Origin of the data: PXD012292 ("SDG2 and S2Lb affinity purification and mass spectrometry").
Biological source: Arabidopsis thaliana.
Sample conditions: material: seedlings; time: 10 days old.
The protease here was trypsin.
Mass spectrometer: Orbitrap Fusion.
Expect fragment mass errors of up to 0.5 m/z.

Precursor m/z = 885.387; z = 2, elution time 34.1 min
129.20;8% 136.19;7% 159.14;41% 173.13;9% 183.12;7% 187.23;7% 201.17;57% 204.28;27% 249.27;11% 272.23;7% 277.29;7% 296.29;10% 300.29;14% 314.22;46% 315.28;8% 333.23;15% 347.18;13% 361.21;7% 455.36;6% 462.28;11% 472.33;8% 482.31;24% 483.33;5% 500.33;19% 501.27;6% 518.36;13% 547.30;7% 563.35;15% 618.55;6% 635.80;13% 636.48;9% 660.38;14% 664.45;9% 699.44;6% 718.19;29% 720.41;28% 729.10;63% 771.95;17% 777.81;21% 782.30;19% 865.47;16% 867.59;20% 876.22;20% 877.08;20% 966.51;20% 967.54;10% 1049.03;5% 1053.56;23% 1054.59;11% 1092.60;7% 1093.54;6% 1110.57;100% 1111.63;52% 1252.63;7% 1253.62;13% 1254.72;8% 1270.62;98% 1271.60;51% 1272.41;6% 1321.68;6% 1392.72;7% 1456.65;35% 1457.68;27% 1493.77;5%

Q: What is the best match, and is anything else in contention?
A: EAIWC(+57.02)GSTNSTTEEGK
Estimated probability: 99%

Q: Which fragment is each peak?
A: 129.20 y1-H2O; 159.14 immonium W; 173.13 a2; 183.12 b2-H2O; 187.23 y2-NH3; 201.17 b2; 204.28 y2; 296.29 b3-H2O; 314.22 b3; 333.23 y3; 462.28 y4; 472.33 a4; 482.31 b4-H2O; 500.33 b4; 501.27 b4 iso1; 518.36 y10-H2O(2+); 563.35 y5; 635.80 y12(2+); 660.38 b5; 664.45 y6; 699.44 b6-H2O; 729.10 y13(2+); 865.47 y8; 876.22 parent-H2O(2+); 966.51 y9; 967.54 y9 iso1; 1053.56 y10; 1054.59 y10 iso1; 1092.60 y11-H2O; 1110.57 y11; 1111.63 y11 iso1; 1252.63 y12-H2O; 1253.62 y12-NH3; 1254.72 y12-NH3 iso1; 1270.62 y12; 1271.60 y12 iso1; 1456.65 y13; 1457.68 y13 iso1

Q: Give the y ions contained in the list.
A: y2, y3, y4, y5, y6, y8, y9, y10, y11, y12 and y13.

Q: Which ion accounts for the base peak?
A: The peak at m/z 1110.57 is y11: the last 11 residues (GSTNSTTEEGK), charge 1+.

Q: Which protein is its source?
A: Arginase 2, chloroplastic/mitochondrial (ARGAH2, Q9ZPF5), residues 93 to 108; the same sequence is also encoded elsewhere (other genes: 3).

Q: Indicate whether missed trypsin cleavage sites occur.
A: None.